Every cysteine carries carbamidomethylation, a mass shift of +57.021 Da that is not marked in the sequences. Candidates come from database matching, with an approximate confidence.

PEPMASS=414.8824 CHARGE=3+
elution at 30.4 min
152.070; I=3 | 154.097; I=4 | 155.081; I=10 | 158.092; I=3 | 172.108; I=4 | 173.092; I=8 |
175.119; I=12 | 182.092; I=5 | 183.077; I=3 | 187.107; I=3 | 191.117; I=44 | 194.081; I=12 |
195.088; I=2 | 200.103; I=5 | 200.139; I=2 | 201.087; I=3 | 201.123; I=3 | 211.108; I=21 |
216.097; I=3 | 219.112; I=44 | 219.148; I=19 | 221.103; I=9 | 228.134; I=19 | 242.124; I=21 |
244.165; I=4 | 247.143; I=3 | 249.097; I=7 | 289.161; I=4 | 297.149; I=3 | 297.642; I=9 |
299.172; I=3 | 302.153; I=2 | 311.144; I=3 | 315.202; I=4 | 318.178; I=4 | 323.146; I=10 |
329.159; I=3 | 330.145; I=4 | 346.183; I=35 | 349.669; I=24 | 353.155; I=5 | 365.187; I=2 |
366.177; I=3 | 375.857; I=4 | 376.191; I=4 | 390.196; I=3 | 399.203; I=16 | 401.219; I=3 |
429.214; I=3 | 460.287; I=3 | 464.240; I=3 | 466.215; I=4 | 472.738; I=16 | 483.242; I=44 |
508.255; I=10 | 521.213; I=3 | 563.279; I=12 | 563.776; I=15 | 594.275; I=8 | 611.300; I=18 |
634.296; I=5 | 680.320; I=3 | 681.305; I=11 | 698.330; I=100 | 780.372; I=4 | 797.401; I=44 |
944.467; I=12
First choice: VQAFVSQHGNR
Certainty: 0.99
Alternative assignments: none close
Error: -0.9 ppm
Explained intensity: 84%
Organism: Pseudomonas aeruginosa
Measured neutral mass: 1241.625 Da
Order taken from the database: V1-Q2
Fragment matches: 175.119 (y1), 289.161 (y2), 346.183 (y3), 483.242 (y4), 242.124 (y4^2+), 611.300 (y5), 698.330 (y6), 349.669 (y6^2+), 797.401 (y7), 399.203 (y7^2+), 944.467 (y8), 472.738 (y8^2+), 508.255 (y9^2+), 228.134 (b2), 299.172 (b3), 158.092 (y1-NH3), 329.159 (y3-NH3), 466.215 (y4-NH3), 594.275 (y5-NH3), 297.642 (y5-NH3^2+), 680.320 (y6-H2O), 681.305 (y6-NH3), 780.372 (y7-NH3), 390.196 (y7-H2O^2+), 563.279 (y10-H2O^2+), 563.776 (y10-NH3^2+), 211.108 (b2-NH3), 429.214 (b4-NH3), 200.139 (a2), 172.108 (int QA-CO), 187.107 (int VS), 191.117 (int AF-CO), 195.088 (int HG), 200.103 (int QA), 216.097 (int SQ), 219.112 (int AF), 219.148 (int FV-CO), 247.143 (int FV), 318.178 (int AFV), 323.146 (int QHG), 353.155 (int SQH)

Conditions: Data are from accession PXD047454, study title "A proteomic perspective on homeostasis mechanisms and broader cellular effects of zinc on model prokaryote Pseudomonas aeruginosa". In terms of species, the sample is from Pseudomonas aeruginosa PAO1. Cell pellets lysed in HEPES/SDS, benzonase, DTT/iodoacetamide, magnetic bead (SP3-like) clean-up, trypsin digestion; C18 nanoLC 240-min gradient on Q Exactive, DDA top10 and DIA 24 m/z windows. Digestion: trypsin. Note that the instrument was Q Exactive.